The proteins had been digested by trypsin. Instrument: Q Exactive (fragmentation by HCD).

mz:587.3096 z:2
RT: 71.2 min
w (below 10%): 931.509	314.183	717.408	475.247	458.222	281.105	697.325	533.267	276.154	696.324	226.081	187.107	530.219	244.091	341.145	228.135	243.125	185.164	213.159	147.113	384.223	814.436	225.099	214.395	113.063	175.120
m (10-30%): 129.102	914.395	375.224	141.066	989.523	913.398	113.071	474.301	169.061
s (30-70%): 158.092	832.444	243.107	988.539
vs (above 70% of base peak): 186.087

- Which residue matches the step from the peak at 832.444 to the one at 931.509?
  The observed gap, 99.065, agrees with the residue mass of valine (V), 99.068.

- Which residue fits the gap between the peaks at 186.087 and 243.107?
  gap=57.020; residue=glycine (G); residue mass=57.021

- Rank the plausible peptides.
  NAGVN(deam)GSVVVEK
Probability: 0.99
Could also be: none in contention

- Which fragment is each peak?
  186.087 b2
158.092 a2
832.444 y8
243.107 b3
988.539 y10
129.102 y1-H2O
375.224 y3
474.301 y4
169.061 b2-NH3
931.509 y9
717.408 y7
276.154 y2
226.081 b3-NH3
187.107 internal SV
228.135 internal AGV
147.113 y1
814.436 y8-H2O
225.099 b3-H2O